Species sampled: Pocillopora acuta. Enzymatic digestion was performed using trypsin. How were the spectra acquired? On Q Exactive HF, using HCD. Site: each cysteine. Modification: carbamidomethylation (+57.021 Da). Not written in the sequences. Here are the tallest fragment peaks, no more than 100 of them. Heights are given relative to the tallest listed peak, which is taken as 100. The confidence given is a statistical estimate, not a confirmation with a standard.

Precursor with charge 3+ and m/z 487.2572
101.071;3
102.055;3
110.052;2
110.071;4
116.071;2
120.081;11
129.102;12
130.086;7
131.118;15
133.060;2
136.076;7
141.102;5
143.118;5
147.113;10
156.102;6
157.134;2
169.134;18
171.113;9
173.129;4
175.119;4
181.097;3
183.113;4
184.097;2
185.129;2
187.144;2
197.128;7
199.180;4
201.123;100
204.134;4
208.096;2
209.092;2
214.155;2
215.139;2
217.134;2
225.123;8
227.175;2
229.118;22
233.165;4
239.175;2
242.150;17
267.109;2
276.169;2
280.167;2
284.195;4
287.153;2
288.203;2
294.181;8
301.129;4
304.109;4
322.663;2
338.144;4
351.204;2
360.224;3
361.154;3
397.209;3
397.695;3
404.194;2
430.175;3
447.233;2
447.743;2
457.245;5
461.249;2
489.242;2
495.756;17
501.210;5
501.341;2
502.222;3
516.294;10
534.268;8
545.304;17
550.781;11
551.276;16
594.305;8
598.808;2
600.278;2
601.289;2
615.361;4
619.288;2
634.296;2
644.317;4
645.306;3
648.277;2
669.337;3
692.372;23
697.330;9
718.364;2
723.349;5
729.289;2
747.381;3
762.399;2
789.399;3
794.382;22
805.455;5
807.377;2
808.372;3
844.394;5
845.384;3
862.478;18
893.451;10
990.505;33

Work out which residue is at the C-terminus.
Lysine, i.e. K.

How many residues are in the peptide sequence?
12 residues long.

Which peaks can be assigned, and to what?
147.11 -> y1+ +K, 294.18 -> y2+ +F, 457.25 -> y3+ +Y, 594.31 -> y4+ +H, 723.35 -> y5+ +E, 794.38 -> y6+ +A, 397.70 -> y6++, 893.45 -> y7+ +V, 447.23 -> y7++, 990.51 -> y8+ +P, 495.76 -> y8++, 229.12 -> b2+ +DI, 129.10 -> y1-H2O+, 130.09 -> y1-NH3+, 276.17 -> y2-H2O+, 550.78 -> y9-H2O++, 551.28 -> y9-NH3++, 201.12 -> a2+, 143.12 -> internal VA-CO, 169.13 -> internal PV-CO, 171.11 -> internal VA, 197.13 -> internal PV, 199.18 -> internal II-CO, 214.16 -> internal IQ-CO, 227.18 -> internal II, 242.15 -> internal IQ, 267.11 -> internal EH, 301.13 -> internal HY, 338.14 -> internal AEH, 397.21 -> internal PVAE, 430.18 -> internal EHY, 501.21 -> internal AEHY, 534.27 -> internal PVAEH, 697.33 -> internal PVAEHY, 101.07 -> imm Q, 102.06 -> imm E, 110.07 -> imm H, 120.08 -> imm F, 136.08 -> imm Y

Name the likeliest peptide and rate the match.
  DIIQPVAEHYFK	99%

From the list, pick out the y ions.
y1, y2, y3, y4, y5, y6, y7 and y8.

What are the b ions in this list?
b2.